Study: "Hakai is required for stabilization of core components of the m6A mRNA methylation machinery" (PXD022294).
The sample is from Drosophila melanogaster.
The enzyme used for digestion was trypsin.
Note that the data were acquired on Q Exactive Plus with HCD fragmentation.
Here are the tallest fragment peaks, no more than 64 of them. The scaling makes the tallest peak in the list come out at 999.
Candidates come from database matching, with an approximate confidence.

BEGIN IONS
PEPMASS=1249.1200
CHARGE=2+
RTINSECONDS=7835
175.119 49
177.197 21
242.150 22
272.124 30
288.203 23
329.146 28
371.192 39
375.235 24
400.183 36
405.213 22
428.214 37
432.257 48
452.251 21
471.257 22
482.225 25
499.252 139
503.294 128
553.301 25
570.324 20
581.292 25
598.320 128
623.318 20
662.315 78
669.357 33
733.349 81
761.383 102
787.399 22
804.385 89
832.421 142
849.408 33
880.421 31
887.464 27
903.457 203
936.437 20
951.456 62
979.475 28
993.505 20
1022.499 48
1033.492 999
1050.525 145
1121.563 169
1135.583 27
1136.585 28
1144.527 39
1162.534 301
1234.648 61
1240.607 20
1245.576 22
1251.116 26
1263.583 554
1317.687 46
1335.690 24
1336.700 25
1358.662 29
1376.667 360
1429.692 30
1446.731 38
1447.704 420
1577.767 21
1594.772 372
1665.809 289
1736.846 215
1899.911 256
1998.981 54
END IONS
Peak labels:
175.12	y1 +R
288.20	y2 +I
375.24	y3 +S
432.26	y4 +G
503.29	y5 +A
849.41	y9
936.44	y10 +S
1033.49	y11 +P
1162.53	y12 +E
1263.58	y13 +T
1376.67	y14 +L
1447.70	y15 +A
1594.77	y16 +F
1665.81	y17 +A
1736.85	y18 +A
1899.91	y19 +Y
1998.98	y20 +V
242.15	b3 +VAA
371.19	b4 +E
499.25	b5 +Q
598.32	b6 +V
761.38	b7 +Y
832.42	b8 +A
903.46	b9 +A
1050.53	b10 +F
1121.56	b11 +A
1234.65	b12 +L
1335.69	b13 +T
1144.53	y12-H2O
1245.58	y13-H2O
1358.66	y14-H2O
1429.69	y15-H2O
482.23	b5-NH3
581.29	b6-NH3
1317.69	b13-H2O
1446.73	b14-H2O
471.26	a5
570.32	a6
1240.61	precursor-NH3 2+
272.12	AAE internal
329.15	AEQ internal
400.18	AAEQ internal
405.21	VYAA internal
428.21	AEQV internal
1336.70	b13 M+1
Top hit: VAAEQVYAAFALTEPSSGSDAGSIR, near certain, 99%
PTMs: none
Molecular formula: C108H169N29O39
Precursor error: +4.9 ppm
Intensity explained: 89%
Cleavages seen: 19 of 24
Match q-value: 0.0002
Neutral mass: 2496.225 Da
Residues whose order the peaks leave open: V1-A3, S17-D20